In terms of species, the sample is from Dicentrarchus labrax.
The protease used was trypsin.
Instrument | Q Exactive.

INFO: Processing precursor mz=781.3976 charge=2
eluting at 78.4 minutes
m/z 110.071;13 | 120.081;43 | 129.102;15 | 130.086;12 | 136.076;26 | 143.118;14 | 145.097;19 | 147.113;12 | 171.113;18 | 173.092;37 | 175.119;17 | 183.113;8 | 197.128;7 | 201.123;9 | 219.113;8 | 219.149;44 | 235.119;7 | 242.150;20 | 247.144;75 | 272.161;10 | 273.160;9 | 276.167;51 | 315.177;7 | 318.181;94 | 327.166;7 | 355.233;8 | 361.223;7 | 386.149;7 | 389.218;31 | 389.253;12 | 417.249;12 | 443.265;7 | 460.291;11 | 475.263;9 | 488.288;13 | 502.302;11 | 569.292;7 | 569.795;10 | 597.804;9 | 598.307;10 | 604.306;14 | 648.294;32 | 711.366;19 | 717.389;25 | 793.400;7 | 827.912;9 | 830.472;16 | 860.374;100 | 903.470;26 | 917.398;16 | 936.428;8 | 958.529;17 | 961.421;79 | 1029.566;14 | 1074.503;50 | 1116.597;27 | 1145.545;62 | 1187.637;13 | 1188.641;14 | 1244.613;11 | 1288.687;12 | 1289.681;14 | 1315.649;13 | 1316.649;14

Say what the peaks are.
{"y7": 860.374, "b3": 318.181, "y8": 961.421, "b2": 247.144, "y10": 1145.545, "y2": 276.167, "y9": 1074.503, "a2": 219.149, "F immonium": 120.081, "y5": 648.294, "int FAVA": 389.218, "int AVA": 242.150, "int AV": 171.113, "y1": 175.119, "int AV-CO": 143.118, "y12 13C": 1316.649, "b5": 488.288, "y12": 1315.649, "a4": 389.253, "b4": 417.249, "y11": 1244.613, "a5": 460.291, "int FA": 219.113, "int AVAI": 355.233}

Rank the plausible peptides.
  VFAVAITPDQEDTR [almost certain, 99%]

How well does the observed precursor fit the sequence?
Theory gives m/z 781.3965; the error is then +1.4 ppm.

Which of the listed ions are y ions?
y1, y2, y5, y7, y8, y9, y10, y11 and y12.

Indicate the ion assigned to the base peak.
m/z 860.374 is y7: the last 7 residues (PDQEDTR), charge 1+.